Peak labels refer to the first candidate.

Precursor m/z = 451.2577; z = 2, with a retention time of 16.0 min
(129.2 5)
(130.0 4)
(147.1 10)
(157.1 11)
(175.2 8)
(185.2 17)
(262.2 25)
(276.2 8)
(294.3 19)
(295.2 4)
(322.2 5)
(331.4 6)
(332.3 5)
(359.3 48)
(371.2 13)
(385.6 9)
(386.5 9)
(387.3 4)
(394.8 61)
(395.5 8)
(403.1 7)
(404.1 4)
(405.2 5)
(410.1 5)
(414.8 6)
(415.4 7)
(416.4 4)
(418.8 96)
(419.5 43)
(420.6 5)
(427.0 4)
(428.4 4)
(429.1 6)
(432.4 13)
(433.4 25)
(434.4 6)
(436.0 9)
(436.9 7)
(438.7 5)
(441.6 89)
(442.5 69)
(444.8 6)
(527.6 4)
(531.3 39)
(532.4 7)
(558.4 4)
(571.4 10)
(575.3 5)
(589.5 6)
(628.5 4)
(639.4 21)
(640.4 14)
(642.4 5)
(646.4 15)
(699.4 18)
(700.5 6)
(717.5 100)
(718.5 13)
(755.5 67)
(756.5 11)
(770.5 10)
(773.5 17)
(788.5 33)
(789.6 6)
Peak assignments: y1 147.1; y2 262.2; y4 531.3; y5 646.4; y6 717.5; y6²⁺ 359.3; y7 788.5; y7²⁺ 394.8; b2 185.2; b4 371.2; b7 755.5; y1-H2O 129.2; y6-H2O 699.4; y7-H2O 770.5; a2 157.1; y4 isotope 532.4; y6 isotope 718.5; b7 isotope 756.5; y7 isotope 789.6
Top hit: IAADRLDK
Posterior probability: 99%
Chemical formula: C38H68N12O13
Calculated monoisotopic mass: 900.5029 Da
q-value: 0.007
Precursor neutral mass: 900.501 Da
Order taken from the database: R5-L6

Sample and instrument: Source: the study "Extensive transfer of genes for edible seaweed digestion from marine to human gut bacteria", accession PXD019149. Sample organism: Bacteroides thetaiotaomicron. Bacteroides thetaiotaomicron strain 3731 was grown on seaweed-derived carrageenan or galactose as the sole carbon source, in triplicate. Soluble, secreted and membrane proteomes were enriched and analysed by LC-MS/MS to find proteins used in seaweed polysaccharide degradation. Experimental condition: strain: 3731. Digestion was done with trypsin. The peptide ions were fragmented by CID; the mass spectrometer was LTQ Orbitrap Classic. Low-resolution MS/MS; allow 0.5 m/z on fragment masses.